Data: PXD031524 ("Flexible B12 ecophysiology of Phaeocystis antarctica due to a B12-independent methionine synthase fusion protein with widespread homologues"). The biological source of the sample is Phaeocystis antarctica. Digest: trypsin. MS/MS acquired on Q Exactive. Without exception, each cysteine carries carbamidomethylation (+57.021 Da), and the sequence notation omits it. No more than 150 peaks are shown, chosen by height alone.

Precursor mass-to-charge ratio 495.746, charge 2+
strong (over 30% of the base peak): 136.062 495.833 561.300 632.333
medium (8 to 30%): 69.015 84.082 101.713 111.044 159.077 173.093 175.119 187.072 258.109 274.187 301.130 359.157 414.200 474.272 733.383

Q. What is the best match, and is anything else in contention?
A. ADATASAEVR, very high, 99%

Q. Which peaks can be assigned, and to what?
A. a2 at 159.077; internal AT at 173.093; y1 at 175.119; b2 at 187.072; b3 at 258.109; y2 at 274.187; b4 at 359.157; y4 at 474.272; y5 at 561.300; y6 at 632.333; y7 at 733.383